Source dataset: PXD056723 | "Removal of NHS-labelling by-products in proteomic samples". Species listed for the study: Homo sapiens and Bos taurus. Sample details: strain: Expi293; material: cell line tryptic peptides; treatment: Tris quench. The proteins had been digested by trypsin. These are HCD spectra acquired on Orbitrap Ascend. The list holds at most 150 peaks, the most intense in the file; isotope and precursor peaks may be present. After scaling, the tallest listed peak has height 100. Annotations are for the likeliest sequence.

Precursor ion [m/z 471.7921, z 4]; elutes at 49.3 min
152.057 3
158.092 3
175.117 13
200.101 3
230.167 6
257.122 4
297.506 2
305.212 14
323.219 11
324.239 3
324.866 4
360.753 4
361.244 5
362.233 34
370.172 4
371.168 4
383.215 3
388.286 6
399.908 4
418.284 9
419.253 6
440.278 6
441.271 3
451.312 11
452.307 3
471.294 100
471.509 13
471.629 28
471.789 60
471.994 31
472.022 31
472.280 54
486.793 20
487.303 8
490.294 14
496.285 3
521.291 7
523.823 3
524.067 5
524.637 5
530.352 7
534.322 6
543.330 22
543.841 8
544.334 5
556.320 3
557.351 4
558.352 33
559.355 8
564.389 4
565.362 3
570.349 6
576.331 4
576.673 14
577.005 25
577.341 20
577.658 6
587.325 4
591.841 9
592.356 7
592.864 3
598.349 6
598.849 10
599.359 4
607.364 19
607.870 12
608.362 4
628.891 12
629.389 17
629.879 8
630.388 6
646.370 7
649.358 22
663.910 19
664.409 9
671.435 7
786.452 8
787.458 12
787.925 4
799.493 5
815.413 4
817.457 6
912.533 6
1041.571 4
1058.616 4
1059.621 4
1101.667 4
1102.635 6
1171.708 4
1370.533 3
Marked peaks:
- 175.117: y1 +R
- 360.753: y3²⁺ +LK[+304.2071]
- 486.793: y5²⁺ +HD
- 324.866: y5³⁺
- 543.330: y6²⁺ +L
- 607.364: y7²⁺ +Q
- 663.910: y8²⁺ +L
- 362.233: b1 +[+304.2071]-G
- 558.352: b3 +PV
- 671.435: b4 +L
- 799.493: b5 +Q
- 158.092: y1-NH3
- 598.849: y7-NH3²⁺
- 441.271: b2-H2O
- 530.352: a3
- 305.212: tag ion
- 559.355: b3 isotope
- 607.870: y7²⁺ isotope
- 664.409: y8²⁺ isotope
Shortlist:
1) [+304.2071]-GPVLQLHDLK[+304.2071]R	99%
Elemental formula: C73[13C]14H148N20[15N]4O21
Theoretical neutral mass: 1883.1602 Da
Share of listed intensity explained: 25%
Bond coverage: 7 of 10
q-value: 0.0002
Species: Homo sapiens
Observed mass: 1883.139 Da